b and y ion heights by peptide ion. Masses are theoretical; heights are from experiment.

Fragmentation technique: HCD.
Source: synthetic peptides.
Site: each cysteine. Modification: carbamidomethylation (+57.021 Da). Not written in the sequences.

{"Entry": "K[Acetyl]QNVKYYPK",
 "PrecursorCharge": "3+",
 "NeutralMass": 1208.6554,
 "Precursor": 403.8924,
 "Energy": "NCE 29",
 "mzs": [147.11,244.17,285.65,299.17,320.69,349.70,399.23,402.22,407.23,413.21,456.25,483.76,512.28,520.28,570.29,640.38,698.39,797.46,803.44,911.50,966.50],
 "intensities": [27,100,4,36,1,8,5,17,23,37,15,8,40,16,37,9,18,5,16,1,6],
 "assignment": ["y1","y2","y4 2+","b2","b5 2+","y5 2+","y6 2+","b6 2+","y3","b3","y7 2+","b7 2+","b4","y8 2+","y4","b5","y5","y6","b6","y7","b7"]}

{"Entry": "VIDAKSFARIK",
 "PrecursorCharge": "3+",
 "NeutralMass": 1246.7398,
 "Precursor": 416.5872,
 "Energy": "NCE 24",
 "mzs": [213.16,425.27,460.79,487.34,518.30,574.84,634.40,721.44],
 "intensities": [7,5,12,2,100,48,3,8],
 "assignment": ["b2","y7 2+","y8 2+","y4","y9 2+","y10 2+","y5","y6"]}

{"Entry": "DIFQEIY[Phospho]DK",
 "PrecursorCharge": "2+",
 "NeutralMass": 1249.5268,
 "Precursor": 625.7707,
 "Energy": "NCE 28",
 "mzs": [147.11,229.12,262.14,376.19,438.18,504.25,505.17,511.72,618.25,633.29,747.30,875.35,1022.42],
 "intensities": [5,57,7,12,8,5,48,46,52,7,61,11,100],
 "assignment": ["y1","b2","y2","b3","y6 2+","b4","y3","y7 2+","y4","b5","y5","y6","y7"]}

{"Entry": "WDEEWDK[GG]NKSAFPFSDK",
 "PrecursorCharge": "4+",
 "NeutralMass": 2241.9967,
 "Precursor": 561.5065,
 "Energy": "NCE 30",
 "mzs": [147.11,262.14,297.15,302.11,349.17,370.68,431.16,496.24,513.77,560.20,570.79,593.29,686.31,691.86,740.36,746.28,749.37,752.33,811.40,825.86,842.41,861.30,898.43,906.93],
 "intensities": [11,6,60,9,26,6,4,31,1,6,2,100,2,6,13,2,10,5,5,2,6,2,7,5],
 "assignment": ["y1","y2","y5 2+","b2","y3","y6 2+","b3","y4","y9 2+","b4","y10 2+","y5","y16 3+","y11 2+","y6","b5","y12 2+","b11 2+","y7","b12 2+","y13 2+","b6","y8","y14 2+"]}